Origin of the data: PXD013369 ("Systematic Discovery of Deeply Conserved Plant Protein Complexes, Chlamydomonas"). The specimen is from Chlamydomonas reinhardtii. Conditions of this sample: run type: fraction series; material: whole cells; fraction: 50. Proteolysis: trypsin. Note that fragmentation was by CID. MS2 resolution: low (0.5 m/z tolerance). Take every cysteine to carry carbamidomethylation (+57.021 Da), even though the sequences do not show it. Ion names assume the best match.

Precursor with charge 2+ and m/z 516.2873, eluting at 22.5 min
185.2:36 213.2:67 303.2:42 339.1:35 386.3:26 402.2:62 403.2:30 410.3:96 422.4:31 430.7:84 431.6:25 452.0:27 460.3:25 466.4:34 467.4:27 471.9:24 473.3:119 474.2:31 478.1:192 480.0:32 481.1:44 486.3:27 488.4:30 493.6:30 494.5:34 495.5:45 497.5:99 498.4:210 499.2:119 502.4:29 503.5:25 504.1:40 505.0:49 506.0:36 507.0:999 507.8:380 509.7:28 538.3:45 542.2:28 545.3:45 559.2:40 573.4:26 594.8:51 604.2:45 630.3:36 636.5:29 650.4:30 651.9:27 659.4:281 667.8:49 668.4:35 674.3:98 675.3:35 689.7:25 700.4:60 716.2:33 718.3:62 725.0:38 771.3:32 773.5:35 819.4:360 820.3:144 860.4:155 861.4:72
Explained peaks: 507.0: p-H2O++, 819.4: y7+, 820.3: y7+ iso1, 473.3: y4+, 410.3: y7++ or b4-H2O+, 213.2: b2+, 718.3: y6+, 402.2: y3+, 604.2: y5+, 303.2: y2+, 559.2: b5+, 185.2: a2+, 630.3: b6+, 474.2: y4+ iso1, 542.2: b5-NH3+
Possible peptides: {"IVTNMAVQR": "99%"}
Calculated monoisotopic mass: 1030.5593 Da
Precursor mass error: +0.7 ppm
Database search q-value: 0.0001
Measured neutral mass: 1030.560 Da